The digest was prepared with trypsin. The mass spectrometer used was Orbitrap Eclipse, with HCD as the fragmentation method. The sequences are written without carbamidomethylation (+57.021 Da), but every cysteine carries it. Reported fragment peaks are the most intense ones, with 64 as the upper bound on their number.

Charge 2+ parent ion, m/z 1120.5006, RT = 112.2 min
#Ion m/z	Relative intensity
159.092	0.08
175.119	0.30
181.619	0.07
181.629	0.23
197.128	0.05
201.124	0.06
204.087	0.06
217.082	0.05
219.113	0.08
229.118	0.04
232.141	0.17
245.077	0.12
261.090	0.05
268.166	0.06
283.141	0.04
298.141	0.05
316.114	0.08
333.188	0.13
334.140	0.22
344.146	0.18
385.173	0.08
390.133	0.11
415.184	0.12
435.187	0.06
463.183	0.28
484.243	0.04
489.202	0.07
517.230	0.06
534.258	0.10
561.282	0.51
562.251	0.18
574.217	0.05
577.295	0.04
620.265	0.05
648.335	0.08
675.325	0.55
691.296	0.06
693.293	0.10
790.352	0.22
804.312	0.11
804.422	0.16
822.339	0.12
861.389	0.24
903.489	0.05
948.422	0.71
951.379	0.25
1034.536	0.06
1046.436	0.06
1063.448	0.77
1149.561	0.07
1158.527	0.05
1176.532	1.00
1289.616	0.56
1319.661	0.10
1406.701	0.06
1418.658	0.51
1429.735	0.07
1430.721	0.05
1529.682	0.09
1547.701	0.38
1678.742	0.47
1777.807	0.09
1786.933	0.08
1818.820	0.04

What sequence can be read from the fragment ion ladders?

The precursor m/z of 1120.5006 at charge 2+ translates to a neutral mass of 2238.987 Da.

We read the y series from the C-terminus, starting from water plus a proton (19.018):
y1 175.119: +156.101 = R
y2 232.141: +57.022 = G
y3 333.188: +101.047 = T
y5 561.282: +228.094 = a gap that may be D + L/I, or E + V, or M + P, or N + N (this step gives no order)
y6 675.325: +114.043 = N
y7 790.352: +115.027 = D
y8 861.389: +71.037 = A
y9 948.422: +87.033 = S
y10 1063.448: +115.026 = D
y11 1176.532: +113.084 = L/I
y12 1289.616: +113.084 = L/I
y13 1418.658: +129.042 = E
y14 1547.701: +129.043 = E
y15 1678.742: +131.041 = M
y16 1777.807: +99.065 = V
Subtracting the last y ion from MH+: 462.19 = unidentified residues

b ions read from the N-terminal end; the starting point is a proton (1.007):
b2 219.113: +218.106 = a gap that may be A + F (this step gives no order)
b3 334.140: +115.027 = D
b4 463.183: +129.043 = E
b5 562.251: +99.068 = V
b6 693.293: +131.042 = M
b7 822.339: +129.046 = E
b8 951.379: +129.040 = E

Combined: <gap 218.106>DEVMEELLDSADN<gap 228.094>TGR. These steps give only the mass of each gap. L = Leu or Ile.

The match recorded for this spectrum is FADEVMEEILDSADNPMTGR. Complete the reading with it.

- FA: calculated 218.106, observed 218.106
- PM: calculated 228.093, observed 228.094
Whole peptide: calculated 2238.977 Da, measured 2238.987.

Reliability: secure, 99%
Fragment annotation: y1 at 175.119, internal EV-CO at 201.124, internal DE-CO at 217.082, b2 at 219.113, internal EV at 229.118, y2 at 232.141, internal DE at 245.077, internal ME at 261.090, internal ADE at 316.114, y3 at 333.188, b3 at 334.140, internal DEV at 344.146, internal MEE at 390.133, internal ADEV at 415.184, a4 at 435.187, b4 at 463.183, internal EVME at 489.202, a5 at 534.258, y5 at 561.282, b5 at 562.251, y6 at 675.325, b6 at 693.293, y7 at 790.352, b7 at 822.339, y8 at 861.389, y9 at 948.422, b8 at 951.379, y10 at 1063.448, y11-H2O at 1158.527, y11 at 1176.532, y12 at 1289.616, y13 at 1418.658, y14-H2O at 1529.682, y14 at 1547.701, y15 at 1678.742, y16 at 1777.807